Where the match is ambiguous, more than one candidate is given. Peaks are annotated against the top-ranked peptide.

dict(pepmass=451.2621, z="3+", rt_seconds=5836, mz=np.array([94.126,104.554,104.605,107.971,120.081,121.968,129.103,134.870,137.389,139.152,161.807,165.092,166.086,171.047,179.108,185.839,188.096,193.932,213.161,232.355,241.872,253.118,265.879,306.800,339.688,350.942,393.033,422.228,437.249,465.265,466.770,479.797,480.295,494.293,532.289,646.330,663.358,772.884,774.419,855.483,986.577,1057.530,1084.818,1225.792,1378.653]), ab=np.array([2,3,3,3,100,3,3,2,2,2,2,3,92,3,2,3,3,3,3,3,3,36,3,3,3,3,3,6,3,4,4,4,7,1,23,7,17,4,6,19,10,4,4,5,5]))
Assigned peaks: {"y_1": 166.086, "y_2": 253.118, "b_4": 532.289, "b_5": 646.330, "b_6": 774.419, "b_7 2+": 437.249, "b_8": 986.577, "b_7-H2O": 855.483, "int VL": 213.161, "imm. F": 120.081}
Candidate sequences:
1. RFLDNKVLLSF: high, 99%
Chemical formula: C64H102N16O16
Calculated monoisotopic mass: 1350.7660 Da
Precursor error: -1.1 ppm
Share of listed intensity explained: 70%
Bond coverage: 7 of 10
Species: Homo sapiens
Order not shown by the fragments: R1-D4

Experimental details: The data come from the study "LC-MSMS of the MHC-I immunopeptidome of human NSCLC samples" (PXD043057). Sampled organism(s): Homo sapiens. Experimental condition: material: lung tumor tissue; clinical group: non-small cell lung carcinoma; extract: MHC class I immunoprecipitation (W6/32), eluted peptides. The peptides under study were measured in the absence of a protease digestion step. The measurements were made on orbitrap.